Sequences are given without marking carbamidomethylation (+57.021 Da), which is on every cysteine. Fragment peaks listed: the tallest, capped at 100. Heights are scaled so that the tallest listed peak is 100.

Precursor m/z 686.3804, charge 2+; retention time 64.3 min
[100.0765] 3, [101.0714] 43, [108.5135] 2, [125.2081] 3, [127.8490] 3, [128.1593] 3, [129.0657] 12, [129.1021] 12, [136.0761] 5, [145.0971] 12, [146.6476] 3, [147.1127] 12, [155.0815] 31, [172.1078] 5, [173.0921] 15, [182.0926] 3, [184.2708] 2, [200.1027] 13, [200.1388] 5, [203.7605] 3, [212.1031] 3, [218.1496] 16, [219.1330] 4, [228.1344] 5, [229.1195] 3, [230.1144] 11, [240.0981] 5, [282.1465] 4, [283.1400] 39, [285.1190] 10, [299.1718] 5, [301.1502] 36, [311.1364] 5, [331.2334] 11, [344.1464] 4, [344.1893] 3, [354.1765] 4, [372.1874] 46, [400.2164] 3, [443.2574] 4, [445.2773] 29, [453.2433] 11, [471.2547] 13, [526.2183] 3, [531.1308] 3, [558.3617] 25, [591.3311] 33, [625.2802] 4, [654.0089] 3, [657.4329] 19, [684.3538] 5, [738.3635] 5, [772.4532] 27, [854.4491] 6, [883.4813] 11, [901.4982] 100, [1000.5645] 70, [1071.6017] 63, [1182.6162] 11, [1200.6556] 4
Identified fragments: 147.1127 y1 +K, 218.1496 y2 +A, 331.2334 y3 +I, 445.2773 y4 +N, 558.3617 y5 +L, 657.4329 y6 +V, 772.4532 y7 +D, 901.4982 y8 +E, 1000.5645 y9 +V, 1071.6017 y10 +A, 173.0921 b2 +AT, 301.1502 b3 +Q, 372.1874 b4 +A, 471.2547 b5 +V, 129.1021 y1-H2O, 200.1388 y2-H2O, 883.4813 y8-H2O, 591.3311 y11-H2O^2, 155.0815 b2-H2O, 283.1400 b3-H2O, 354.1765 b4-H2O, 453.2433 b5-H2O, 145.0971 a2, 443.2574 a5, 172.1078 internal-QA-CO, 200.1027 internal-QA, 212.1031 internal-TQ-H2O, 228.1344 internal-LN, 229.1195 internal-VE, 230.1144 internal-TQ, 299.1718 internal-QAV, 344.1464 internal-VED, 400.2164 internal-TQAV, 101.0714 immonium Q
Rank 1: ATQAVEDVLNIAK
Assignment confidence: 0.99
Runners-up: none found
Calculated monoisotopic mass: 1370.7405 Da; Explained intensity: 86%; Backbone bonds with an ion: 11 of 12; Source protein: NAD kinase 2, mitochondrial (NADK2, Q4G0N4); Protein positions: 327-339; Species: Homo sapiens; Measured neutral mass: 1370.746 Da

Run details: The sample comes from Homo sapiens. Conditions of this sample: strain: SUP-B15; material: cells; extract: HLA class I bound peptides (immunoprecipitation); method: Q Exactive. Acquired with HCD fragmentation.